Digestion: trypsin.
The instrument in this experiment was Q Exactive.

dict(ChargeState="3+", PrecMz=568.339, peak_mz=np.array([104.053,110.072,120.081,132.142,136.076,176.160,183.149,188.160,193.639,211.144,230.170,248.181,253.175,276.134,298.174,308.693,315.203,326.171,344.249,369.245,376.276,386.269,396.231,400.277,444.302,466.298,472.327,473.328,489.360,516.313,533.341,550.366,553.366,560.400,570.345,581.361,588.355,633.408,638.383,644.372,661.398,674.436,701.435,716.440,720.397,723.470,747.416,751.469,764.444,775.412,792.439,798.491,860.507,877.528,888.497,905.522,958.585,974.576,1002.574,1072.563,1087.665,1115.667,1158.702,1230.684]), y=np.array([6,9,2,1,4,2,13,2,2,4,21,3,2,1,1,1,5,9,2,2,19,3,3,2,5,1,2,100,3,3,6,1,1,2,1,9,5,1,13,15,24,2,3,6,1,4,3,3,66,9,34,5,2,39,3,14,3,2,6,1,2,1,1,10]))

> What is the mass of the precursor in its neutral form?
First m/z − 1.00728, then × 3: 1701.995 Da.

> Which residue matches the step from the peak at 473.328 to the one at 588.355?
The step is 115.027; aspartate (D) has residue mass 115.027 and matches it.

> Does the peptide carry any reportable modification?
Yes, it bears a TMT 6/10/11-plex tag on the N-terminus and a TMT 6/10/11-plex tag on K10.

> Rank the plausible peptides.
(+229.16)-RFQMIPLDPK(+229.16) (99%)

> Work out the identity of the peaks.
376.276: y1; 473.328: y2; 588.355: y3; 701.435: y4; 798.491: y5; 386.269: b1; 193.639: b1^2+; 533.341: b2; 661.398: b3; 792.439: b4; 905.522: b5; 1002.574: b6; 1115.667: b7; 1230.684: b8; 570.345: y3-H2O; 516.313: b2-NH3; 644.372: b3-NH3; 775.412: b4-NH3; 888.497: b5-NH3; 633.408: a3; 764.444: a4; 877.528: a5; 974.576: a6; 1087.665: a7; 183.149: IP-CO internal; 211.144: IP internal; 276.134: FQ internal; 326.171: PLD internal; 104.053: Imm-M; 120.081: Imm-F; 230.170: cleaved tag

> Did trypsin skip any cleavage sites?
The count is 1, after R1.